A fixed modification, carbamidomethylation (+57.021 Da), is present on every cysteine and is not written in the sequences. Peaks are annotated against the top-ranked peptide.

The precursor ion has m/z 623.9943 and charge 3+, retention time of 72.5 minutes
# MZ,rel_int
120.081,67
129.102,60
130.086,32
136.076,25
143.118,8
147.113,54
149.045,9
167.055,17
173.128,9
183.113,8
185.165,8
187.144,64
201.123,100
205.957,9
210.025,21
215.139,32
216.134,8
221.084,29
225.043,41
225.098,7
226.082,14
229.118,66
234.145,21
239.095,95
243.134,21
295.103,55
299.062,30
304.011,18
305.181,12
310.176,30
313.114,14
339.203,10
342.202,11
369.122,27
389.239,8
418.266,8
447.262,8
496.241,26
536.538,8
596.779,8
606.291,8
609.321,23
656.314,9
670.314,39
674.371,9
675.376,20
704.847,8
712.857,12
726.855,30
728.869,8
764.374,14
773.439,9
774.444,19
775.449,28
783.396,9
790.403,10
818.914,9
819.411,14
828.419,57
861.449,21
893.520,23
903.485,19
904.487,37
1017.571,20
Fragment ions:
- y1, 147.113
- y2, 234.145
- y3, 305.181
- y4, 418.266
- y13++, 728.869
- y15++, 828.419
- b2, 215.139
- y1-H2O, 129.102
- y1-NH3, 130.086
- y2-H2O, 216.134
- y4-NH3++, 201.123
- y15-H2O++, 819.411
- a2, 187.144
- imm. F, 120.081
Top hit: TLAQLNPESSLFIIASK with a calcium ion in place of two protons (+37.947 Da); the site is not settled 0.40
Neutral mass: 1868.961 Da

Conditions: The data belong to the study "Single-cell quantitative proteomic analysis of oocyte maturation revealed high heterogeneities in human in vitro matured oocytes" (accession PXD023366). The sample was taken from Homo sapiens. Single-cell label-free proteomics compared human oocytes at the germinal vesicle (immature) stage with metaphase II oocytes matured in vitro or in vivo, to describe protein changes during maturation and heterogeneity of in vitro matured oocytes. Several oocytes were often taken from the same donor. Sample details: material: oocyte (single cell); time: metaphase II; treatment: in vitro maturation. Proteolysis was carried out with trypsin. Instrument: Q Exactive HF, HCD.